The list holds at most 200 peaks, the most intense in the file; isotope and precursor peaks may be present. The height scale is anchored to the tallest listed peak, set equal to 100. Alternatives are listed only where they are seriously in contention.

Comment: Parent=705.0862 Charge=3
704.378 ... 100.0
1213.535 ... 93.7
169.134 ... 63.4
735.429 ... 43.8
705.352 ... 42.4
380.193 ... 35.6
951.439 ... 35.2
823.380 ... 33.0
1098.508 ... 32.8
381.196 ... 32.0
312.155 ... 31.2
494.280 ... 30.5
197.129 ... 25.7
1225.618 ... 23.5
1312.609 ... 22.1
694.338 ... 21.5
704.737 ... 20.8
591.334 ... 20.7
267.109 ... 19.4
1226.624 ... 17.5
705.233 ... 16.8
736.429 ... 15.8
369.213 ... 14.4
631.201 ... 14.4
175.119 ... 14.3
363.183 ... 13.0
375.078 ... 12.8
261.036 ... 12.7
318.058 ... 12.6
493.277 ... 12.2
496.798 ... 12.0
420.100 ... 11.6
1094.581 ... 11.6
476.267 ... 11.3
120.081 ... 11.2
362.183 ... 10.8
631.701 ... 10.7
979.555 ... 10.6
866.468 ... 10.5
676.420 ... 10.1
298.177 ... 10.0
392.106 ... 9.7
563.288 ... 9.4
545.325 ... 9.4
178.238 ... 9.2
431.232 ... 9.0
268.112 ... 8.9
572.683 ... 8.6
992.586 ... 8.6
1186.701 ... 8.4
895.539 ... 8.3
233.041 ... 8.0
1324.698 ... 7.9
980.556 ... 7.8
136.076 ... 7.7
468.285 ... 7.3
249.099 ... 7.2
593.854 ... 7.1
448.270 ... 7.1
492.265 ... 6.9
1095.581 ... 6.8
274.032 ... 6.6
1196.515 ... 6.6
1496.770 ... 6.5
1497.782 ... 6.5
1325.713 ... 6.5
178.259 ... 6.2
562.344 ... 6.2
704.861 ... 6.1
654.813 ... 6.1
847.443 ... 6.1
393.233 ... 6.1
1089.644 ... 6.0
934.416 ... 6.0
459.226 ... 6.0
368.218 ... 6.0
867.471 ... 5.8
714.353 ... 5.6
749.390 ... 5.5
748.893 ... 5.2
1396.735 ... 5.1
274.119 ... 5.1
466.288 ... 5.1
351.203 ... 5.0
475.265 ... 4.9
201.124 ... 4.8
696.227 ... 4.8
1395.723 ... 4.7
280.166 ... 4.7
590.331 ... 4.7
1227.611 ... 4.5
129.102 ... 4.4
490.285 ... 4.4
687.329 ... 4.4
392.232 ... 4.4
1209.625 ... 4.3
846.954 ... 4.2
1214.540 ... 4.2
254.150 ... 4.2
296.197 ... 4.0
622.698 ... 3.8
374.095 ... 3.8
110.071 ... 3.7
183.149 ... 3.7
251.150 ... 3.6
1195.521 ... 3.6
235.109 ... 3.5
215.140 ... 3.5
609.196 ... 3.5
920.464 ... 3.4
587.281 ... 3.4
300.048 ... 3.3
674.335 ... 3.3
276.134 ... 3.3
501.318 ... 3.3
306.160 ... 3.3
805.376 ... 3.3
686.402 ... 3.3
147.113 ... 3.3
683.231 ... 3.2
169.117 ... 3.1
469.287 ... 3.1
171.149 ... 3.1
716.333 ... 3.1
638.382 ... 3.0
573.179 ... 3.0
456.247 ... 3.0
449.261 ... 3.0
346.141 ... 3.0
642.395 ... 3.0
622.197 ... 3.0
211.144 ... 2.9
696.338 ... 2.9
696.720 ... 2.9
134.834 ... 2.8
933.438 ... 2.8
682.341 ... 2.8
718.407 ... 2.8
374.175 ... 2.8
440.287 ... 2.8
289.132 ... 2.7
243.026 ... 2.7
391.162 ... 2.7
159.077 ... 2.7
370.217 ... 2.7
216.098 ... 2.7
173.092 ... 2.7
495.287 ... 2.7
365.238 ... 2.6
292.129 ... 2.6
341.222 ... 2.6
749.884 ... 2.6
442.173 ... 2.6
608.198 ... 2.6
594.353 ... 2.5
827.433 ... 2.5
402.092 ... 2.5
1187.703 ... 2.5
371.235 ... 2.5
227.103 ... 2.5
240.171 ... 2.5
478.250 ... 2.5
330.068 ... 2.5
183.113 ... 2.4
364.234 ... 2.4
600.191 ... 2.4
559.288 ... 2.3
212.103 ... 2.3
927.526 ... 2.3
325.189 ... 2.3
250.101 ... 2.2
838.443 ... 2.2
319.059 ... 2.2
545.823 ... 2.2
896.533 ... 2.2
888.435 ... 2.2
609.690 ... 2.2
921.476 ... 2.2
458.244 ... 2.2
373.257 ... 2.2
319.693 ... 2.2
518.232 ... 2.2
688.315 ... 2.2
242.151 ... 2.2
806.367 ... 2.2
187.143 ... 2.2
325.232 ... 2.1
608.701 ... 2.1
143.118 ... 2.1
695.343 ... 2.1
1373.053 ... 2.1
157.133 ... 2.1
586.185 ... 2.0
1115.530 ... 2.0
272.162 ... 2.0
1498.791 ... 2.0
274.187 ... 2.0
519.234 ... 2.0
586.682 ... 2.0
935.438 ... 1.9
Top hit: VTLITASQLPPPPGVTAVPVR 0.90
Monoisotopic mass: 2112.2307 Da
Bond coverage: 9 of 20
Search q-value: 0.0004
Source protein: Coenzyme A biosynthesis bifunctional protein CoaBC (coaBC, Q2RK29)
Position in protein: 231-251
Protein's organism: Moorella thermoacetica
Observed mass: 2112.237 Da
Peak assignments: 175.12 [y1 +R], 274.19 [y2 +V], 642.40 [y6], 895.54 [y9 +PGV], 448.27 [y9++], 992.59 [y10 +P], 496.80 [y10++], 1089.64 [y11 +P], 545.33 [y11++], 1186.70 [y12 +P], 593.85 [y12++], 638.38 [y19+++], 201.12 [b2 +VT], 686.40 [b7], 183.11 [b2-H2O], 296.20 [b3-H2O], 545.82 [y11++ 13C], 594.35 [y12++ 13C], 1187.70 [y12 13C]

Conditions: Sampled organism(s): Moorella thermoacetica ATCC 39073. Sample details: strain: ATCC 39073. The digest was prepared with trypsin. Spectra were acquired by HCD fragmentation; the instrument was Orbitrap Fusion Lumos.